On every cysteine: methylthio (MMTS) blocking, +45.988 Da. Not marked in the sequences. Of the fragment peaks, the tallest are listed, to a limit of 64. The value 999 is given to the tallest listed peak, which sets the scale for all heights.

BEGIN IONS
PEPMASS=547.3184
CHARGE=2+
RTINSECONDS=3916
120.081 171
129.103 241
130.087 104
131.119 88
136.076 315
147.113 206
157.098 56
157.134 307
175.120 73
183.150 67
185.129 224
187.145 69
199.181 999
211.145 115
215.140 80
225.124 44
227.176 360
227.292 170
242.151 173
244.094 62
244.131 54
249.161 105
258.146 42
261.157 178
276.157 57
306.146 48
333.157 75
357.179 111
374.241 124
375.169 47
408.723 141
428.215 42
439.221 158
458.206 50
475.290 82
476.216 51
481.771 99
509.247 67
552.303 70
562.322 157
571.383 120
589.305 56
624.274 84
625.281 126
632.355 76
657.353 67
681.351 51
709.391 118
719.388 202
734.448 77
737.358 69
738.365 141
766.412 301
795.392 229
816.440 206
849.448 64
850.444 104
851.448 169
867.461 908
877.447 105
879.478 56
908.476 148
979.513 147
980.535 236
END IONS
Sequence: ILTGFSTLNK (confident)
Calculated monoisotopic mass: 1092.6179 Da
Backbone bonds with an ion: 8 of 9
Peptide ends: one end was not made by the enzyme
Residues whose order the peaks leave open: none
Explained peaks:
y(1) 147.113
y(2) 261.157
y(3) 374.241
y(4) 475.290
y(5) 562.322
y(6) 709.391
y(7) 766.412
y(8) 867.461
b(2) 227.176
y(1)-H2O 129.103
y(1)-NH3 130.087
y(2)-NH3 244.131
y(8)-H2O 849.448
y(9)-H2O^2 481.771
a(2) 199.181
LT-CO internal 187.145
LT internal 215.140
TGF internal 306.146
imm F 120.081

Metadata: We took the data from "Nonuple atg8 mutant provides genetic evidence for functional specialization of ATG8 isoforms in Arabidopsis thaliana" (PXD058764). Biological source: Arabidopsis thaliana. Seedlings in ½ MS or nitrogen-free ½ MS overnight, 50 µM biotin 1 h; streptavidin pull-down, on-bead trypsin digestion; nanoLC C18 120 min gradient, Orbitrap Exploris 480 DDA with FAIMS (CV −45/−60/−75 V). Experimental condition: strain: Col-0; material: seedlings, 7-day-old; extract: streptavidin pull-down of biotinylated proteins, on-bead trypsin digest. Proteins were subjected to digestion with trypsin. Recorded with HCD fragmentation (instrument: Orbitrap Exploris 480).